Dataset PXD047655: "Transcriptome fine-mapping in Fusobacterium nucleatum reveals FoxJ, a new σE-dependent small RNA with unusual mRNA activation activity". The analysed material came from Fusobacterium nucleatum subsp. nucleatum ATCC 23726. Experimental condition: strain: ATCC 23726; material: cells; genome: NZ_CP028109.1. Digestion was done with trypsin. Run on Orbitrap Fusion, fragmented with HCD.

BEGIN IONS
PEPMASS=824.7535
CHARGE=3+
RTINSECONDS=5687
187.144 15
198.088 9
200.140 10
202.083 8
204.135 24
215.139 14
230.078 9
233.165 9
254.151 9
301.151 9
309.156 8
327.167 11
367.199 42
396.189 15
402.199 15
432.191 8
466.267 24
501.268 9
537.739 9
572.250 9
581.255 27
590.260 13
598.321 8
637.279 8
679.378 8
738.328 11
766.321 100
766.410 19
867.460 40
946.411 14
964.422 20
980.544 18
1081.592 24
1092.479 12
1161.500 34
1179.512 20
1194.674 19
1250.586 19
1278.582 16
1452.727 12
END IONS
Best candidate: MYRDAEPTQSVLTITSNVVYGK - 99%
Modified residues: none | Elemental formula: C108H174N28O36S | Mass error: +0.8 ppm | Explained intensity: 86% | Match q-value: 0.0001 | Protein: Formate acetyltransferase (pflB, D5RDZ7) | Measured neutral mass: 2471.239 Da
Peak labels: 187.144: int LT-CO | 202.083: int SN | 204.135: y2+ | 215.139: int LT | 301.151: int SNV | 309.156: int PTQ-H2O | 327.167: int PTQ | 367.199: y3+ | 402.199: int TSNV | 432.191: b7++ | 466.267: y4+ | 537.739: b9-H2O++ | 581.255: b10-H2O++ | 590.260: b10++ | 637.279: b5+ | 679.378: y6+ | 738.328: a6+ | 766.321: b6+ | 766.410: y7+ | 867.460: y8+ | 946.411: b8-H2O+ | 964.422: b8+ | 980.544: y9+ | 1081.592: y10+ | 1092.479: b9+ | 1161.500: b10-H2O+ | 1179.512: b10+ | 1194.674: y11+ | 1250.586: a11+ | 1278.582: b11+